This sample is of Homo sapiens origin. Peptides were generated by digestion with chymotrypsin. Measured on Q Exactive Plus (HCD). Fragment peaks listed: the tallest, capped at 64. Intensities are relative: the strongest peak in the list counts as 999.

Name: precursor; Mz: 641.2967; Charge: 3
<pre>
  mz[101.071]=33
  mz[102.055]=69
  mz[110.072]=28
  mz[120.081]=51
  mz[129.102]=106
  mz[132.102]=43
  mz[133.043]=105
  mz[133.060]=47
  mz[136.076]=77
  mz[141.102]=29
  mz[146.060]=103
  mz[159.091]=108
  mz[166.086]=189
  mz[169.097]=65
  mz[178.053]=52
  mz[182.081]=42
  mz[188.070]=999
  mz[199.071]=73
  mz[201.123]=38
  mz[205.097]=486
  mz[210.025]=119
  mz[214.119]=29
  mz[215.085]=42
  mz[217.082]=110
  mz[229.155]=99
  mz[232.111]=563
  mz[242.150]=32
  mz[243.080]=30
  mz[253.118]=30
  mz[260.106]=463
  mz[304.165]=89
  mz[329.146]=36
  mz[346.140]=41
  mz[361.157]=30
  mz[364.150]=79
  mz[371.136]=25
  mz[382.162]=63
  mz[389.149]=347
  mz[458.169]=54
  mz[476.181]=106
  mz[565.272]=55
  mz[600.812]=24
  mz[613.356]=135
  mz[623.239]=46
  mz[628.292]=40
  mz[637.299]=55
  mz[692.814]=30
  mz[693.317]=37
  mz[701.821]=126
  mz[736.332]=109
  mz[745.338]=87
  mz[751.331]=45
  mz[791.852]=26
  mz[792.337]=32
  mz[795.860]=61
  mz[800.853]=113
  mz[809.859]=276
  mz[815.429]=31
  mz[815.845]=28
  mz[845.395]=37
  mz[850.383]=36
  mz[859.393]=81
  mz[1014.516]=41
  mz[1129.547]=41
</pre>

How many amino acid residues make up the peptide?
Residues: 16.

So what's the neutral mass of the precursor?
1920.868 Da. Working: subtract the proton mass 1.00728 from the m/z, then multiply by 3.

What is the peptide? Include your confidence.
IKRC[Carbamidomethyl]QEAQN[Deamidated]GSESEVW (confidence 98%)

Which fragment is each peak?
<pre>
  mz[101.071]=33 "imm. Q"
  mz[102.055]=69 "imm. E"
  mz[110.072]=28 "?"
  mz[120.081]=51 "?"
  mz[129.102]=106 "?"
  mz[132.102]=43 "?"
  mz[133.043]=105 "imm. C(cam)"
  mz[133.060]=47 "?"
  mz[136.076]=77 "?"
  mz[141.102]=29 "?"
  mz[146.060]=103 "?"
  mz[159.091]=108 "imm. W"
  mz[166.086]=189 "?"
  mz[169.097]=65 "?"
  mz[178.053]=52 "?"
  mz[182.081]=42 "?"
  mz[188.070]=999 "?"
  mz[199.071]=73 "?"
  mz[201.123]=38 "?"
  mz[205.097]=486 "y1"
  mz[210.025]=119 "?"
  mz[214.119]=29 "?"
  mz[215.085]=42 "?"
  mz[217.082]=110 "?"
  mz[229.155]=99 "?"
  mz[232.111]=563 "?"
  mz[242.150]=32 "?"
  mz[243.080]=30 "?"
  mz[253.118]=30 "?"
  mz[260.106]=463 "?"
  mz[304.165]=89 "y2"
  mz[329.146]=36 "int. QEA"
  mz[346.140]=41 "?"
  mz[361.157]=30 "?"
  mz[364.150]=79 "?"
  mz[371.136]=25 "?"
  mz[382.162]=63 "?"
  mz[389.149]=347 "?"
  mz[458.169]=54 "?"
  mz[476.181]=106 "?"
  mz[565.272]=55 "b9 2+"
  mz[600.812]=24 "?"
  mz[613.356]=135 "?"
  mz[623.239]=46 "?"
  mz[628.292]=40 "b11-H2O 2+"
  mz[637.299]=55 "b11 2+"
  mz[692.814]=30 "b12-H2O 2+"
  mz[693.317]=37 "b12-H2O 2+ M+1"
  mz[701.821]=126 "b12 2+"
  mz[736.332]=109 "b13-H2O 2+"
  mz[745.338]=87 "b13 2+"
  mz[751.331]=45 "?"
  mz[791.852]=26 "?"
  mz[792.337]=32 "?"
  mz[795.860]=61 "?"
  mz[800.853]=113 "b14-H2O 2+"
  mz[809.859]=276 "b14 2+"
  mz[815.429]=31 "?"
  mz[815.845]=28 "?"
  mz[845.395]=37 "?"
  mz[850.383]=36 "b15-H2O 2+"
  mz[859.393]=81 "b15 2+"
  mz[1014.516]=41 "b8"
  mz[1129.547]=41 "b9"
</pre>

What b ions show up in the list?
b8, b9, b11, b12, b13, b14 and b15.

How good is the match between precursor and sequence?
By calculation the m/z is 641.2951, which means an error of +2.4 ppm.

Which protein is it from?
Protein SGT1 homolog (SUGT1, Q9Y2Z0), residues 151 to 166.

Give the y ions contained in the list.
y1 and y2.